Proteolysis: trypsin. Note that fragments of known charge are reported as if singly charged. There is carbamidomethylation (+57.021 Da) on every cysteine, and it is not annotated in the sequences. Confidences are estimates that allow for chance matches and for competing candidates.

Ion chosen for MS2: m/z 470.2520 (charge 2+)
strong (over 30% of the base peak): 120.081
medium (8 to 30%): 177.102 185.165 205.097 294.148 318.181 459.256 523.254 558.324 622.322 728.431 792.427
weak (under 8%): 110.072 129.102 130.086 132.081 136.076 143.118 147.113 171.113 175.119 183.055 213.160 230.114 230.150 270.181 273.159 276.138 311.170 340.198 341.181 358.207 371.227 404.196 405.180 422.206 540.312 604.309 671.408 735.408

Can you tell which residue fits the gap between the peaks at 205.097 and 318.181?
With a residue mass of 113.084, leucine or isoleucine (L/I) matches the gap of 113.084.

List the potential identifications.
FGLVTQM(+15.99)K, 0.99

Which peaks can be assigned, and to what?
- y1+, 147.113
- y2+, 294.148
- y3+, 422.206
- y4+, 523.254
- y5+, 622.322
- y6+, 735.408
- y7+, 792.427
- b2+, 205.097
- b3+, 318.181
- y1-H2O+, 129.102
- y1-NH3+, 130.086
- y2-CH4SO+, 230.150
- y2-H2O+, 276.138
- y3-CH4SO+, 358.207
- y3-H2O+, 404.196
- y3-NH3+, 405.180
- y4-CH4SO+, 459.256
- y5-CH4SO+, 558.324
- y5-H2O+, 604.309
- y6-CH4SO+, 671.408
- y7-CH4SO+, 728.431
- a2+, 177.102
- GL-CO internal, 143.118
- GL internal, 171.113
- LV-CO internal, 185.165
- LV internal, 213.160
- TQ internal, 230.114
- GLV internal, 270.181
- GLVT internal, 371.227
- immonium F, 120.081

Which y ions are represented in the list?
y1, y2, y3, y4, y5, y6 and y7.

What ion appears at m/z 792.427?
m/z 792.427 is identified as y7+, representing the last 7 residues (GLVTQMK), charge 1+.

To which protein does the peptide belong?
IST1 homolog (LOC118280929, A0A9R0DJP3, Spodoptera frugiperda), residues 83 to 90 (other genes whose proteins hold it: 2).

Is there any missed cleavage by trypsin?
There are none.